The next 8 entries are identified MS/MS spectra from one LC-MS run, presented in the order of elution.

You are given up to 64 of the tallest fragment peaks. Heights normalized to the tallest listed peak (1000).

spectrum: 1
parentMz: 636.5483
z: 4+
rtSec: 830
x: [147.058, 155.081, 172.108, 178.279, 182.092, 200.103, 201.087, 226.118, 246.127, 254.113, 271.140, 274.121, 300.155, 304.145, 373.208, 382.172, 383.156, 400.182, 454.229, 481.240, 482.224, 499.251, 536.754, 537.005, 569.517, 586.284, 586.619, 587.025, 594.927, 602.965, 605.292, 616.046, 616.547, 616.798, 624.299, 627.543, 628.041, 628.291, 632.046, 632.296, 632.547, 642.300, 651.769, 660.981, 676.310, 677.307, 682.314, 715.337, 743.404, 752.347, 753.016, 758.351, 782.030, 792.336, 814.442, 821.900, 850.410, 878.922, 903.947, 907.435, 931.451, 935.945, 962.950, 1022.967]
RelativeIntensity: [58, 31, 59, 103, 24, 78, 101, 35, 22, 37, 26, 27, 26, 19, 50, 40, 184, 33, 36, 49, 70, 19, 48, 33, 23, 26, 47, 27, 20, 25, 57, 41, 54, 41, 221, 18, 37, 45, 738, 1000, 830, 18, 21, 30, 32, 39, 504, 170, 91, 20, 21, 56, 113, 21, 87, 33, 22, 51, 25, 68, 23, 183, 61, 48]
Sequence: QAAEVC[+71.0371]GGGGGGRPDM[+15.9949]AQAGGKQPEK
Certainty: 0.90
Close rivals: none
Source protein: Alanine--tRNA ligase (alaS, O34526)
Precursor neutral mass: 2542.164 Da
Peak annotations: parent-NH3⁴⁺ at 632.296; parent-NH3⁴⁺ 13C at 632.547; parent-H2O⁴⁺ at 632.046; y(21)³⁺ at 682.314; y(20)³⁺ at 624.299; b(4)-NH3 at 383.156; y(20)²⁺ at 935.945; y(22)³⁺ at 715.337; y(24)³⁺ at 782.030; internal-AE at 201.087; y(7) at 743.404; y(8) at 814.442; b(2) at 200.103; b(5)-NH3 at 482.224; y(19)²⁺ at 907.435; a(2) at 172.108; y(19)³⁺ at 605.292; y(23)³⁺ at 758.351; y(18)²⁺ at 878.922; y(3) at 373.208; b(5)-H2O at 481.240; y(21)²⁺ at 1022.967; y(18)³⁺ 13C at 586.619; b(4)-H2O at 382.172; b(3)-NH3 at 254.113; internal-QP at 226.118; y(16)²⁺ at 821.900; b(4) at 400.182; internal-VC[+71.0371] at 274.121; b(3) at 271.140; y(18)³⁺ at 586.284; internal-AEV at 300.155; y(20)-CH4SO²⁺ at 903.947; b(2)-H2O at 182.092; y(17)²⁺ at 850.410; internal-VC[+71.0371]-CO at 246.127; b(17)-H2O²⁺ at 792.336; b(5) at 499.251

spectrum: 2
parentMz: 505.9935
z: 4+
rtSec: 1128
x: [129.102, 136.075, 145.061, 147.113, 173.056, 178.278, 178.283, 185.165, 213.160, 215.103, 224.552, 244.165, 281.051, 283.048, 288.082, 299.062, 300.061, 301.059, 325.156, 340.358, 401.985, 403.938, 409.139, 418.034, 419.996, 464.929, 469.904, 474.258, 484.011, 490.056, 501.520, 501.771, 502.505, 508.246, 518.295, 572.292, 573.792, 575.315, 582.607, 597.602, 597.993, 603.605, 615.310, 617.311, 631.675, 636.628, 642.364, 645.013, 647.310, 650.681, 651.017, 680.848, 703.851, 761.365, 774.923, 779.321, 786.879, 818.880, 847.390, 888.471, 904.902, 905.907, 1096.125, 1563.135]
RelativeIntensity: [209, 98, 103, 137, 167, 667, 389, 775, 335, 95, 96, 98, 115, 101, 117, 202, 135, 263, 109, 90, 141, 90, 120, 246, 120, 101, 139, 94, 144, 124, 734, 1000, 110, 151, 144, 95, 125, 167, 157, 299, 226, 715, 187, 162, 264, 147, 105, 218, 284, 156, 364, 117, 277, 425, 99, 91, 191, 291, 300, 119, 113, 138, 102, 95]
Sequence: LVDGDDLM[+15.9949]LHC[+71.0371]M[+15.9949]QATKK
Certainty: 0.90
Close rivals: none
Source protein: Putative adenine deaminase YerA (yerA, O34909)
Precursor neutral mass: 2019.945 Da
Peak annotations: a(2) at 185.165; y(15)³⁺ at 603.605; y(12)²⁺ at 761.365; b(2) at 213.160; y(14)²⁺ at 847.390; y(13)²⁺ at 818.880; y(10)²⁺ at 647.310; y(11)²⁺ at 703.851; y(1)-H2O at 129.102; y(13)-CH4SO²⁺ at 786.879; y(10)-CH4SO²⁺ at 615.310; y(8)-H2O²⁺ at 508.246; y(16)³⁺ at 636.628; y(1) at 147.113; y(9)²⁺ at 573.792; internal-DGD at 288.082; y(15)²⁺ at 904.902; b(13)-NH3²⁺ at 779.321

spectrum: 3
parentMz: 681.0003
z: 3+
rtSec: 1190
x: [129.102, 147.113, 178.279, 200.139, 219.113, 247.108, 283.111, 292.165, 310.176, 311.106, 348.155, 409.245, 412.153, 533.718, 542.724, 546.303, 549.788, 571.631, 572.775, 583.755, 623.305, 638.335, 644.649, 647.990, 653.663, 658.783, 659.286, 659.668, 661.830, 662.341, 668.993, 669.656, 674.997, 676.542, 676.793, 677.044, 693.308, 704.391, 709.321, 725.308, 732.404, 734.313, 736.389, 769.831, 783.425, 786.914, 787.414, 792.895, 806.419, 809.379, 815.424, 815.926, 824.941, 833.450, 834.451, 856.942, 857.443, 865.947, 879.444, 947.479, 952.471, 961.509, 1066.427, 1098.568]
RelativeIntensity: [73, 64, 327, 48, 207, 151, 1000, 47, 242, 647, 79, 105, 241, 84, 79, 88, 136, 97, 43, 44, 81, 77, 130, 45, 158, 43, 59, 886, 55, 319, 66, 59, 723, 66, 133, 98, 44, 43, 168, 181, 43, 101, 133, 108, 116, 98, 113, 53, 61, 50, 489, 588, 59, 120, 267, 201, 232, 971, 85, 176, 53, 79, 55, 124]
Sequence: M[Oxidation]YTGTILM[Oxidation]HQTSVHVYK
Certainty: 0.99
Close rivals: none
Theoretical neutral mass: 2039.9809 Da
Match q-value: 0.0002
Source protein: Putative aminopeptidase YhfE (yhfE, O07603)
Precursor neutral mass: 2039.979 Da
Order taken from the database: S12-V13
Peak annotations: a(2) at 283.111; y(15)²⁺ at 865.947; parent-CH4SO³⁺ at 659.668; parent-H2O³⁺ at 674.997; b(2) at 311.106; y(14)²⁺ 13C at 815.926; y(14)²⁺ at 815.424; y(2) at 310.176; b(3) at 412.153; y(15)-H2O²⁺ 13C at 857.443; y(15)-H2O²⁺ at 856.942; y(16)²⁺ at 947.479; b(2)-CH4SO at 247.108; y(9)²⁺ at 549.788; y(12)²⁺ at 736.389; y(9) at 1098.568; y(7) at 833.450; y(14)-CH4SO²⁺ at 783.425; y(13)²⁺ 13C at 787.414; y(3) at 409.245; y(13)²⁺ at 786.914; y(4) at 546.303; y(10)²⁺ at 623.305; y(8) at 961.509; b(3)-CH4SO at 348.155; y(1)-H2O at 129.102; y(1) at 147.113; y(14)-H2O²⁺ at 806.419; y(2)-H2O at 292.165; y(6) at 732.404; y(12)-CH4SO²⁺ at 704.391

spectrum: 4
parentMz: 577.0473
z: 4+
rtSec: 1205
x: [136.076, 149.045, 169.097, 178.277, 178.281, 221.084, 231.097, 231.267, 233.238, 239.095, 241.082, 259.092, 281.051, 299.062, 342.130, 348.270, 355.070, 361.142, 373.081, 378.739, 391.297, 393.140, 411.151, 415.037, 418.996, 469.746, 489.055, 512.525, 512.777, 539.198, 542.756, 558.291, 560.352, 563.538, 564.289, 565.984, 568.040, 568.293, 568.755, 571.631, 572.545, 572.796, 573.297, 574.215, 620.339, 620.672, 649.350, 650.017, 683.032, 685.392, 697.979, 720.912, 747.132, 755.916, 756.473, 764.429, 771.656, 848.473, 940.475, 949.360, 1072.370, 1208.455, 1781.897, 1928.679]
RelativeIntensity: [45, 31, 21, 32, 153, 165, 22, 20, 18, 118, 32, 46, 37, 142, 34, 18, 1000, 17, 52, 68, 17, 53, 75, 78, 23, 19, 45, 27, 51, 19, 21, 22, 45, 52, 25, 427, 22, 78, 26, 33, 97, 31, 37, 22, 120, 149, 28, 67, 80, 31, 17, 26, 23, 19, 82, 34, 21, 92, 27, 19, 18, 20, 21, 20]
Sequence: EETSYPASAAGDKEIPVTGVRK
Certainty: 0.90
Close rivals: none
Theoretical neutral mass: 2304.1598 Da
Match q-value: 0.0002
Source protein: Lipoamide acyltransferase component of branched-chain alpha-keto acid dehydrogenase complex (bfmBB, P37942)
Precursor neutral mass: 2304.160 Da
Order taken from the database: P6-A7, A10-I15, P16-V17, T18-K22
Peak annotations: y(17)³⁺ at 565.984; y(18)³⁺ 13C at 620.672; y(18)³⁺ at 620.339; parent-H2O⁴⁺ at 572.545; y(17)²⁺ at 848.473; y(7) at 756.473; y(20)³⁺ at 683.032; y(7)²⁺ at 378.739; y(20)⁴⁺ 13C at 512.777; b(2) at 259.092; immonium Y at 136.076; y(5) at 560.352; b(3)-H2O at 342.130; y(15)²⁺ at 764.429; b(2)-H2O at 241.082; parent-NH3⁴⁺ at 572.796; y(13)²⁺ at 685.392; y(19)³⁺ at 649.350; y(20)⁴⁺ at 512.525; y(14)²⁺ at 720.912; a(2) at 231.097; y(15)-NH3²⁺ at 755.916

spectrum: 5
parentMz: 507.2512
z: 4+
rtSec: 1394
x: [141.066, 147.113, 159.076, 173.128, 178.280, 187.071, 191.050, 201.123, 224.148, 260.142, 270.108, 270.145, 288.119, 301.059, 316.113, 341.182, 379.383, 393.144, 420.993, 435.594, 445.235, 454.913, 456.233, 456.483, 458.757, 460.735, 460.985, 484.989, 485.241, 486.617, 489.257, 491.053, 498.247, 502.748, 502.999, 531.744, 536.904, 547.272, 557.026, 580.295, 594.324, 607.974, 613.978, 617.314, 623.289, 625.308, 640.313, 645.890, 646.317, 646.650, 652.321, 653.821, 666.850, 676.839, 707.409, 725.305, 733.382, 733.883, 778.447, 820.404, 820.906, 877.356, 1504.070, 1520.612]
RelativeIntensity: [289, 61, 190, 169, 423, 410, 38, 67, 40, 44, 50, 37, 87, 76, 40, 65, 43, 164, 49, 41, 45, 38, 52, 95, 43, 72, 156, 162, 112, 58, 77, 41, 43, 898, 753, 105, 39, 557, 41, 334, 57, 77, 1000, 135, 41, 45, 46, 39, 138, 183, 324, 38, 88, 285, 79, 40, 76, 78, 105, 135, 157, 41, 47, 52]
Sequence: ADTVC[+71.0371]IHGDGAHALTFAQK
Certainty: 0.90
Close rivals: none
Source protein: 5-oxoprolinase subunit A (pxpA, P42963)
Precursor neutral mass: 2024.976 Da
Peak annotations: y(17)³⁺ at 613.978; parent-H2O⁴⁺ at 502.748; parent-NH3⁴⁺ at 502.999; y(15)³⁺ at 547.272; b(2) at 187.071; y(16)³⁺ at 580.295; y(18)³⁺ at 652.321; y(13)²⁺ at 676.839; a(2) at 159.076; internal-TV-CO at 173.128; y(15)²⁺ 13C at 820.906; y(17)⁴⁺ 13C at 460.985; y(15)²⁺ at 820.404; y(7) at 778.447; b(3) at 288.119; y(6) at 707.409; y(14)²⁺ 13C at 733.883; y(14)³⁺ at 489.257; y(14)²⁺ at 733.382; y(17)⁴⁺ at 460.735; internal-TV at 201.123; y(1) at 147.113; y(5) at 594.324; b(3)-H2O at 270.108

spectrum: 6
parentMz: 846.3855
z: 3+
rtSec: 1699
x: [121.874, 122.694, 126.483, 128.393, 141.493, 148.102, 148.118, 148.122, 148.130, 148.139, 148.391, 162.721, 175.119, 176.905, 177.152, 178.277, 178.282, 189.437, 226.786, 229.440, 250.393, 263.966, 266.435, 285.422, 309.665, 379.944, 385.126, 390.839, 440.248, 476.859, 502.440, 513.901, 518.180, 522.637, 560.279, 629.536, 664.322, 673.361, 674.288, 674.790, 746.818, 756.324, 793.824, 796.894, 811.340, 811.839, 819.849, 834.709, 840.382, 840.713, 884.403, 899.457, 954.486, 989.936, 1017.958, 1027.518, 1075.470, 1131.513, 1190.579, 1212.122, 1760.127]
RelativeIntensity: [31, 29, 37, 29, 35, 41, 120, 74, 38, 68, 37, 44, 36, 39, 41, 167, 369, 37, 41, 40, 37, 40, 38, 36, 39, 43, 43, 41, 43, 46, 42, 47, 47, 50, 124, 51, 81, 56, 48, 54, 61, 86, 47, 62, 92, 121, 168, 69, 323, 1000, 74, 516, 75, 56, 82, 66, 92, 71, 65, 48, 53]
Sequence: QFLDEHNNPDHYQPELPSSNR
Certainty: 0.90
Close rivals: none
Theoretical neutral mass: 2536.1367 Da
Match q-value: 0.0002
Source protein: Toxin YqcG (yqcG, P45942)
Precursor neutral mass: 2536.135 Da
Order taken from the database: Q1-F2, L3-D10, P14-E15, P17-N20
Peak annotations: parent-NH3³⁺ at 840.713; y(8) at 899.457; parent-H2O³⁺ at 840.382; b(13)²⁺ at 819.849; y(5) at 560.279; b(13)-NH3²⁺ 13C at 811.839; b(13)-NH3²⁺ at 811.340; y(11)²⁺ at 664.322; y(19)²⁺ at 1131.513; y(9) at 1027.518; y(10) at 1190.579; b(12)-H2O²⁺ at 746.818; y(6) at 673.361; b(11)²⁺ 13C at 674.790; b(11)²⁺ at 674.288; y(1) at 175.119

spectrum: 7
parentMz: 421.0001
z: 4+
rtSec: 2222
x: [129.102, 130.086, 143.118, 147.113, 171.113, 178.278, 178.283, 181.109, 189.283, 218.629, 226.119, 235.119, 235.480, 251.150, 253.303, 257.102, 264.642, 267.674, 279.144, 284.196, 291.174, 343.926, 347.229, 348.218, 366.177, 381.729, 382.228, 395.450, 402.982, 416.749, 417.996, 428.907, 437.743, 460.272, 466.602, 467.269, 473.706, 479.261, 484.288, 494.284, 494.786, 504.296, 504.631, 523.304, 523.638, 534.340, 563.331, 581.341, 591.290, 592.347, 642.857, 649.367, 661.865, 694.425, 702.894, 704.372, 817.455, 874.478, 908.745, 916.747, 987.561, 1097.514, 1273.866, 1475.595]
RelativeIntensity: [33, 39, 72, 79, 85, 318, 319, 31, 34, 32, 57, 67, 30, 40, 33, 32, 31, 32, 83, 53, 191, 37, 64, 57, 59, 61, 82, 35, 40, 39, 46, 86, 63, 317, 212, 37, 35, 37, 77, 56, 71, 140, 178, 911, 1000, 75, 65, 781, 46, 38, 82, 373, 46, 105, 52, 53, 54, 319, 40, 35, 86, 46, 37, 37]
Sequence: LGLIHIDPQIPHTVK
Certainty: 0.99
Close rivals: none
Theoretical neutral mass: 1679.9723 Da
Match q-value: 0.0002
Source protein: Amidohydrolase AmhX (amhX, P54983)
Precursor neutral mass: 1679.971 Da
Order taken from the database: I6-D7, P8-Q9, T13-V14
Peak annotations: y(14)³⁺ 13C at 523.638; y(14)³⁺ at 523.304; y(5) at 581.341; y(8)²⁺ at 460.272; y(12)³⁺ at 466.602; y(5)²⁺ at 291.174; y(13)³⁺ 13C at 504.631; y(13)³⁺ at 504.296; y(6) at 694.425; y(11)³⁺ at 428.907; b(9) at 987.561; b(2) at 171.113; y(11)²⁺ at 642.857; y(1) at 147.113; y(4) at 484.288; b(5) at 534.340; a(2) at 143.118; internal-PH at 235.119; y(5)-H2O at 563.331; y(3) at 347.229; b(7)²⁺ at 381.729; internal-HID at 366.177; internal-PQ at 226.119; b(9)²⁺ at 494.284; b(3) at 284.196; internal-IH at 251.150; y(1)-NH3 at 130.086; internal-IHID at 479.261; y(1)-H2O at 129.102; b(5)²⁺ at 267.674

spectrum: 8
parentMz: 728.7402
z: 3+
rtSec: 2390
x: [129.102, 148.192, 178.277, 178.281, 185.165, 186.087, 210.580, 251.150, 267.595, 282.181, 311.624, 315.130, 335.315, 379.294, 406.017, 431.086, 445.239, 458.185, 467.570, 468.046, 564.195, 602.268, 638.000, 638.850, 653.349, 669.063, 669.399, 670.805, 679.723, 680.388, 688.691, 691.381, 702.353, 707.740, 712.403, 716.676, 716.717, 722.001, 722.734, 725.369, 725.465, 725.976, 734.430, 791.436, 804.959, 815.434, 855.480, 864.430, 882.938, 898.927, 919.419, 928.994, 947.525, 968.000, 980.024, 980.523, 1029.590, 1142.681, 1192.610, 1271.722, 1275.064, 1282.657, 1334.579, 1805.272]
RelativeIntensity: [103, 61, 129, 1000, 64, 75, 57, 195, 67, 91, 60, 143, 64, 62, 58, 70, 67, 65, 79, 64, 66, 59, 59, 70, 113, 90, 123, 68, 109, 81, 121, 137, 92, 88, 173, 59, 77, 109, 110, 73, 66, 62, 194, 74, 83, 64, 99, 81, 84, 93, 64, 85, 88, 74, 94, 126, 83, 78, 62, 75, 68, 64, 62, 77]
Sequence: ILTM[Oxidation]TINPDKIRDVIGPSGK
Certainty: 0.90
Close rivals: none
Theoretical neutral mass: 2183.1984 Da
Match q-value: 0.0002
Source protein: Polyribonucleotide nucleotidyltransferase (pnp, P50849)
Precursor neutral mass: 2183.199 Da
Order taken from the database: I6-I15, G16-P17, S18-K20
Peak annotations: y(18)³⁺ at 653.349; parent-H2O³⁺ at 722.734; y(1)-H2O at 129.102; y(16)²⁺ at 855.480; b(17)²⁺ at 947.525; y(17)²⁺ at 928.994; y(15)²⁺ at 804.959; y(5) at 445.239

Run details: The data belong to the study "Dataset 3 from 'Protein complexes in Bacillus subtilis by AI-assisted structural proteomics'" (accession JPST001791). The biological source of the sample is Bacillus subtilis subsp. subtilis str. 168. Experimental condition: strain: 168; material: cells, soluble proteome; treatment: in-cell crosslinking with DSSO; extract: crosslinked peptides enriched by cation exchange and size exclusion chromatography. Enzymatic digestion was performed using trypsin. What were the spectra measured on? Orbitrap Fusion Lumos.